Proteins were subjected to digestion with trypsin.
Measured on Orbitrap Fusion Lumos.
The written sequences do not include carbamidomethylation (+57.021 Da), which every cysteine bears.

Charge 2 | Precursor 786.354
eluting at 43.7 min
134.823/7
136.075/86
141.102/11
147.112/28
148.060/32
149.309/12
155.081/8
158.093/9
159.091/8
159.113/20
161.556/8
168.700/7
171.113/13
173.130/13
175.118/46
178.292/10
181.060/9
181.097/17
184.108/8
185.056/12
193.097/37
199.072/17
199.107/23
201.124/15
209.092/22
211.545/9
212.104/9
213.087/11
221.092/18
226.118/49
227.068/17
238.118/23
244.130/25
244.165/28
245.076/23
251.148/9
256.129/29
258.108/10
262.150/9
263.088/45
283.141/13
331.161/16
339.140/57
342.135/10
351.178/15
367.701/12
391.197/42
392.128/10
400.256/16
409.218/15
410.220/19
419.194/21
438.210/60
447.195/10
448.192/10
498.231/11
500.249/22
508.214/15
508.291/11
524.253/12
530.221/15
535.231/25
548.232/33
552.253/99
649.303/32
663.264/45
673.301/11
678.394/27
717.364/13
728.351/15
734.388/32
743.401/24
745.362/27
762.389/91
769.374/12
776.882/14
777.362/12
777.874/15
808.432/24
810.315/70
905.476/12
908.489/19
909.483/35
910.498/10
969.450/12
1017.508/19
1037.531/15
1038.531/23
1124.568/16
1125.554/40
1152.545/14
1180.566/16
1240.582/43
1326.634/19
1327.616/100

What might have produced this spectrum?
1) NSHVNPLPTGYEDE (confidence 0.99)

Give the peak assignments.
148.060: y1 +E, 263.088: y2 +D, 392.128: y3 +E, 810.315: y7, 339.140: b3 +NSH, 438.210: b4 +V, 552.253: b5 +N, 649.303: b6 +P, 762.389: b7 +L, 1017.508: b10 +PTG, 1180.566: b11 +Y, 245.076: y2-H2O, 185.056: b2-NH3, 535.231: b5-NH3, 745.362: b7-NH3, 500.249: b10-H2O(2+), 524.253: a5, 734.388: a7, 238.118: internal PTG-H2O, 256.129: internal PTG, 351.178: internal HVN, 419.194: internal PTGY, 548.232: internal PTGYE, 663.264: internal PTGYED, 136.075: Imm-Y

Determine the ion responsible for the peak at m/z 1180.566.
m/z 1180.566 = b11; the first 11 residues (NSHVNPLPTGY), charge 1+.

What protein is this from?
Cytochrome c oxidase subunit (LOC113937313, A0A6P9FET7), residues 96 to 109; number of other genes with the same peptide: 4.

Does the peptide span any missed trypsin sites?
No missed sites.

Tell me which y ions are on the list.
y1, y2, y3 and y7.